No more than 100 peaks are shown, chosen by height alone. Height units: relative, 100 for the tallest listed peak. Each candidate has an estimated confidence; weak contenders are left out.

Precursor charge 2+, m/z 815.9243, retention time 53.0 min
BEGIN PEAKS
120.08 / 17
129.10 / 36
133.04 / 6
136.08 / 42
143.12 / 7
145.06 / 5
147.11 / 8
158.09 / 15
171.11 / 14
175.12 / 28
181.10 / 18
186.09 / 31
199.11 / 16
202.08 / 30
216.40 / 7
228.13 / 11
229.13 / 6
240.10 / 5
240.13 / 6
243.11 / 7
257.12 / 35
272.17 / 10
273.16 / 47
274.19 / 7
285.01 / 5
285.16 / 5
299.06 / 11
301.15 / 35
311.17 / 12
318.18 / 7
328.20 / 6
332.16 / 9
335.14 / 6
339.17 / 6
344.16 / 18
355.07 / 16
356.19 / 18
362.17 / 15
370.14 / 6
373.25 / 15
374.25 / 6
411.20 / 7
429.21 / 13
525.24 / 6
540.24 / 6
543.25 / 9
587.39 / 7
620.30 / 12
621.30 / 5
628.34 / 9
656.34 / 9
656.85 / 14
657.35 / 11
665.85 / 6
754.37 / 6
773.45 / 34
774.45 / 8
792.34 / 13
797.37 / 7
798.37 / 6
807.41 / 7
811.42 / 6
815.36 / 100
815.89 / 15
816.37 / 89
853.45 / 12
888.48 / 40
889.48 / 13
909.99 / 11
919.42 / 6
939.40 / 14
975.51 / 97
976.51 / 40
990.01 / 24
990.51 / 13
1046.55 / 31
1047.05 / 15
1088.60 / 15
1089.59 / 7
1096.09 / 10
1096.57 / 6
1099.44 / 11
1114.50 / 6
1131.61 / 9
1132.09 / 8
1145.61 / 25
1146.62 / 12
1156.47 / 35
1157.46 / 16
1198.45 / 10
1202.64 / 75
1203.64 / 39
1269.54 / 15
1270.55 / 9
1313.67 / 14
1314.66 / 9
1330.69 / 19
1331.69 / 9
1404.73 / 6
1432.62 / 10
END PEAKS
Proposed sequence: SGGVQGGISN(+0.98)GETIVVR
Certainty: 99%
Modifications: deamidation on N10
Calculated monoisotopic mass: 1629.8322 Da
Explained intensity: 47%
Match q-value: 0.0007
Taxon: Ectocarpus siliculosus
Precursor neutral mass: 1629.834 Da
Peak annotations:
y9	975.51
y12	1202.64
a4	273.16
y8	888.48
y9 iso1	976.51
y12 iso1	1203.64
b4	301.15
y7	773.45
internal-QG	186.09
b3	202.08
y1	175.12
y11	1145.61
y13	1330.69
internal-QGGI	356.19
y10	1088.60
y1-NH3	158.09
y3	373.25
y13-H2O²⁺	656.85
y13-NH3	1313.67
internal-GI	171.11
y8 iso1	889.48
b5	429.21
y11 iso1	1146.62
y13-H2O²⁺ iso1	657.35
internal-VQ	228.13
y13 iso1	1331.69
b7	543.25
a8	628.34
b8	656.34
precursor-NH3²⁺	807.41
b5-H2O	411.20
internal-GI-CO	143.12
y5	587.39
internal-QGG	243.11
y2	274.19
b7-H2O	525.24
y13²⁺	665.85
internal-GVQ	285.16
b2	145.06

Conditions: Sample origin: Ectocarpus siliculosus. Conditions of this sample: strain: Ec32; material: histones from isolated nuclei; extract: acid-extracted histones, SDS-PAGE gel band, protease digest. Digestion enzyme: trypsin. Acquired on Q Exactive HF-X with HCD.